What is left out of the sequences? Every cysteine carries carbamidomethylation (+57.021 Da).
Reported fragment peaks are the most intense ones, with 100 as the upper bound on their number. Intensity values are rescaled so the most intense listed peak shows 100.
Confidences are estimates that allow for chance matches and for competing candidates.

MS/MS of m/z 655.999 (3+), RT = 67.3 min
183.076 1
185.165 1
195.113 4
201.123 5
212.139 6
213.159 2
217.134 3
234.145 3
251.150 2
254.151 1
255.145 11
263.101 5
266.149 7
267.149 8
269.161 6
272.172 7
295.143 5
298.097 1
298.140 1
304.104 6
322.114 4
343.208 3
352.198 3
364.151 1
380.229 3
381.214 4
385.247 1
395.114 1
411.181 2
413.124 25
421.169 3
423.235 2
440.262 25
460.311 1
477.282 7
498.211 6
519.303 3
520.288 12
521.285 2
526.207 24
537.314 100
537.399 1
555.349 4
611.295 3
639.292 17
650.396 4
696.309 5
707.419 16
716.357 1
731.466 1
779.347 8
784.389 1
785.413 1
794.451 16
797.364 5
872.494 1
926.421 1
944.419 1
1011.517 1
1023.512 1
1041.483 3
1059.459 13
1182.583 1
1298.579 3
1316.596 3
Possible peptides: {"DCHLLGTFDLSGIPPAPR": 0.99}
PTMs: only the fixed ones
Elemental formula: C87H136N24O26S
Monoisotopic mass: 1964.9778 Da
Bonds covered: 14 of 17
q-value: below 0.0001
Peak identities: 195.113 = internal-PP, 201.123 = internal-LS, 251.150 = internal-HL, 255.145 = y2-NH3, 263.101 = internal-FD, 266.149 = internal-PPA, 269.161 = y5^2+, 272.172 = y2, 298.097 = internal-CH, 343.208 = y3, 364.151 = internal-TFD, 385.247 = internal-LLGT, 395.114 = b3-H2O, 411.181 = internal-CHL, 413.124 = b3, 421.169 = internal-GTFD, 423.235 = y4-NH3, 440.262 = y4, 498.211 = a4, 520.288 = y5-NH3, 526.207 = b4, 537.314 = y5, 611.295 = a5, 639.292 = b5, 650.396 = y6, 696.309 = b6, 707.419 = y7, 779.347 = b7-H2O, 794.451 = y8, 797.364 = b7, 926.421 = b8-H2O, 944.419 = b8, 1059.459 = b9, 1298.579 = b12-H2O, 1316.596 = b12

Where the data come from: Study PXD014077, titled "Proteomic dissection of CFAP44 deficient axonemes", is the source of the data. In terms of species, the sample is from Leishmania mexicana MHOM/GT/2001/U1103. Sample details: strain: MHOM/GT/2001/U1103 Cas9 T7; material: flagellar skeletons (axonemes) of promastigotes; genotype: parental (Cas9 T7); extract: detergent- and salt-insoluble flagellar skeleton fraction. The peptides result from digestion with trypsin. Acquired on Q Exactive with HCD.